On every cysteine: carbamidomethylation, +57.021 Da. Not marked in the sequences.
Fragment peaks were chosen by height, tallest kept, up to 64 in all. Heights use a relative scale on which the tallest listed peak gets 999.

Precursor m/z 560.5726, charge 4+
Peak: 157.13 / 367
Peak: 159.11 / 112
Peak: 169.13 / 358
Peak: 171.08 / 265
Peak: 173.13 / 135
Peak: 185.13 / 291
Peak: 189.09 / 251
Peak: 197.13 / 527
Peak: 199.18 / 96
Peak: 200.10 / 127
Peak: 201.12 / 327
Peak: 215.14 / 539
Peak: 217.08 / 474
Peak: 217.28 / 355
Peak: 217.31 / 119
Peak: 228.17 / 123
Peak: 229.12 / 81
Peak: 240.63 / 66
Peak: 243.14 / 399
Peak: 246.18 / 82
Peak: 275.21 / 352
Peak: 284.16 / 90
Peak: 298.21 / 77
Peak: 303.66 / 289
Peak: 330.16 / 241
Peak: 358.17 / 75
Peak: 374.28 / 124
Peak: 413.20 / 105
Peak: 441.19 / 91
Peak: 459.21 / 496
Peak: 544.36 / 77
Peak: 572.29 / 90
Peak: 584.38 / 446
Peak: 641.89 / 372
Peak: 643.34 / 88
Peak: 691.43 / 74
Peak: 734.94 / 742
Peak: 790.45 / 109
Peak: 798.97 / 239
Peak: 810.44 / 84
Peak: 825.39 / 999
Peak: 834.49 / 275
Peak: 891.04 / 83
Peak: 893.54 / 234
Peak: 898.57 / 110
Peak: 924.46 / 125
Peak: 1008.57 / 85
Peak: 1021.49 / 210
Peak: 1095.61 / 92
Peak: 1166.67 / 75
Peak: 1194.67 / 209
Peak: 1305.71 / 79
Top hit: TDIEIAQSVDLRPITNVVKK
Conf.: 99%
Calculated monoisotopic mass: 2238.2583 Da
Intensity explained: 39%
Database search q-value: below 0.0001
Organism: Streptococcus mutans
Order not shown by the fragments: T1-D2, L11-R12, P13-V17
Fragment matches: 275.21 [y2], 374.28 [y3], 898.57 [y8], 584.38 [y10++], 641.89 [y11++], 691.43 [y12++], 734.94 [y13++], 798.97 [y14++], 834.49 [y15++], 891.04 [y16++], 217.08 [b2], 330.16 [b3], 459.21 [b4], 572.29 [b5], 643.34 [b6], 790.45 [y14-NH3++], 441.19 [b4-H2O], 189.09 [a2]

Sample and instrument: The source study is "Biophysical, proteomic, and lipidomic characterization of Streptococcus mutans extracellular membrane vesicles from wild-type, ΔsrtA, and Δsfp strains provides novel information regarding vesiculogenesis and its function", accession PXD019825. The sample analysed here came from Streptococcus mutans serotype C. Protease: trypsin. Mass spectrometer used: Q Exactive HF.